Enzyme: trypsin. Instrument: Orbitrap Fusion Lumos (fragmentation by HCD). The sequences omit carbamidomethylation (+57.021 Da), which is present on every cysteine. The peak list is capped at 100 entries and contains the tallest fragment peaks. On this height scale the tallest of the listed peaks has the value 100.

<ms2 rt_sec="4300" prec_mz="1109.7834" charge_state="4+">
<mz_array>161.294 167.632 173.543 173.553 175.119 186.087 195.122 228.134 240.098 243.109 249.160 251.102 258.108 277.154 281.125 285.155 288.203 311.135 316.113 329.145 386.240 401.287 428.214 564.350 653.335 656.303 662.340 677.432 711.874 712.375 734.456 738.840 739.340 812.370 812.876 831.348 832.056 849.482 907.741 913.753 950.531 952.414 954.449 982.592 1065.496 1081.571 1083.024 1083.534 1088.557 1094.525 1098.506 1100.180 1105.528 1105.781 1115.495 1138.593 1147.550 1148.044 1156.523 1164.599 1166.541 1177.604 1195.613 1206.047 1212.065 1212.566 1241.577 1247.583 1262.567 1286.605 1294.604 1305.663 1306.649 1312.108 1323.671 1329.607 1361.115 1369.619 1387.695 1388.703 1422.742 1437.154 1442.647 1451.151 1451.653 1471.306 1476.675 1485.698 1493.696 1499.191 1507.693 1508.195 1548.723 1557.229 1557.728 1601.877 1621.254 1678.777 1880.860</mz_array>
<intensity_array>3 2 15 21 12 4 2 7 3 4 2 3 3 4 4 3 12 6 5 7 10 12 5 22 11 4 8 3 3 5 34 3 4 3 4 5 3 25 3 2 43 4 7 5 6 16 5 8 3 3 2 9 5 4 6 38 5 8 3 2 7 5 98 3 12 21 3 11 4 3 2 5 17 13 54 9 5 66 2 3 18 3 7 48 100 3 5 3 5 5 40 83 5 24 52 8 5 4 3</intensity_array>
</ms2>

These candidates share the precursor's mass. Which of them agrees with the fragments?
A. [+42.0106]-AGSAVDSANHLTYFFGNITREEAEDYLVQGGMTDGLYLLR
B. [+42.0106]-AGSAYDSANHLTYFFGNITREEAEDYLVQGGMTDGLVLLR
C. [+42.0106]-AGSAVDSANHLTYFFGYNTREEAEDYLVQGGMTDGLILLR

Pick A, [+42.0106]-AGSAVDSANHLTYFFGNITREEAEDYLVQGGMTDGLYLLR. For the b and y ions, the match counts are 38 for A, 5 for B and 13 for C.

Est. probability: 99%
Assigned peaks: y1 = 175.119 | int. AN = 186.087 | int. NI = 228.134 | b3-H2O = 240.098 | int. QGG = 243.109 | int. YL-CO = 249.160 | b3 = 258.108 | int. YL = 277.154 | int. GNI = 285.155 | y2 = 288.203 | b4-H2O = 311.135 | int. AED = 316.113 | b4 = 329.145 | y3 = 401.287 | b5 = 428.214 | y4 = 564.350 | y12-H2O++ = 653.335 | b13-H2O++ = 656.303 | y12++ = 662.340 | y5 = 677.432 | y13++ = 711.874 | y6 = 734.456 | b14++ = 738.840 | b14++ 13C = 739.340 | b15++ = 812.370 | b15++ 13C = 812.876 | b23+++ = 832.056 | y7 = 849.482 | y8 = 950.531 | b10 = 952.414 | b18++ = 954.449 | b11 = 1065.496 | y9 = 1081.571 | b20++ = 1083.024 | b20++ 13C = 1083.534 | b30+++ = 1100.180 | parent-NH3++++ = 1105.528 | parent-NH3++++ 13C = 1105.781 | y10 = 1138.593 | b21++ = 1147.550 | b21++ 13C = 1148.044 | b12 = 1166.541 | y11-H2O = 1177.604 | y11 = 1195.613 | b22++ = 1212.065 | b22++ 13C = 1212.566 | b23++ = 1247.583 | y12-H2O = 1305.663 | y12-NH3 = 1306.649 | b24++ = 1312.108 | y12 = 1323.671 | b13 = 1329.607 | b25-NH3++ = 1361.115 | b25++ = 1369.619 | y13 = 1422.742 | b26-NH3++ = 1442.647 | b26++ = 1451.151 | b26++ 13C = 1451.653 | b14 = 1476.675 | b27-NH3++ = 1499.191 | b27++ = 1507.693 | b27++ 13C = 1508.195 | b28-NH3++ = 1548.723 | b28++ = 1557.229 | b28++ 13C = 1557.728 | b29++ = 1621.254